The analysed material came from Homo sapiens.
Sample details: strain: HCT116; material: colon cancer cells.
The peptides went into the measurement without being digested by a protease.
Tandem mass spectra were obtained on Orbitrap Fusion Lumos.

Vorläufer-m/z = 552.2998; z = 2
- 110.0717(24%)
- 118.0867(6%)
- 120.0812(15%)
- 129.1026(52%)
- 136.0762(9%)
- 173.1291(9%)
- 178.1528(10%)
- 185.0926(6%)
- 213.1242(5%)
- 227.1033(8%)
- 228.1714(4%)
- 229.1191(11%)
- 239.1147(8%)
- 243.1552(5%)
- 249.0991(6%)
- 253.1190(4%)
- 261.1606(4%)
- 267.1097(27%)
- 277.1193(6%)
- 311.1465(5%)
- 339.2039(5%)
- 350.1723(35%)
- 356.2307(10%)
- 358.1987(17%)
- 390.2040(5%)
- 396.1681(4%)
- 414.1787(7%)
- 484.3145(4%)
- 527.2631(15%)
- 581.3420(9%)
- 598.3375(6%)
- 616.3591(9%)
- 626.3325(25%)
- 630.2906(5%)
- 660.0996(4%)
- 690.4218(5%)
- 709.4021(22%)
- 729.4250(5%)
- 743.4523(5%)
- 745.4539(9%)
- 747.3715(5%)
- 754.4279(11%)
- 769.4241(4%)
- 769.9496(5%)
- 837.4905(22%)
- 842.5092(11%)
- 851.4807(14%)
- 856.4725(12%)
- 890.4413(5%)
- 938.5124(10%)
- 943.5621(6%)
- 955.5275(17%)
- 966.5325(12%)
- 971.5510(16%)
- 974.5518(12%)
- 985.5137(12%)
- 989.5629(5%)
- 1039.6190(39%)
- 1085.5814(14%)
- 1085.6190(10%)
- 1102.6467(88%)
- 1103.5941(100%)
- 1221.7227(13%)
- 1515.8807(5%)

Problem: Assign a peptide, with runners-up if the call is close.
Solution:
1) HEFLVKPSF: 0.99

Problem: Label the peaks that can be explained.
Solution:
y2+	253.12
y3+	350.17
y6+	690.42
y7+	837.49
y8+	966.53
b2+	267.11
b3+	414.18
b4+	527.26
b5+	626.33
b6+	754.43
b7+	851.48
b8+	938.51
b2-H2O+	249.10
b3-H2O+	396.17
a2+	239.11
a5+	598.34
parent+	1103.59
EFL internal	390.20
Imm-H	110.07
Imm-F	120.08

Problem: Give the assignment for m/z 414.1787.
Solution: The annotation at m/z 414.1787 is b3+, which stands for the first 3 residues (HEF), charge 1+.

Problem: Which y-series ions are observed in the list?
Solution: y2, y3, y6, y7 and y8.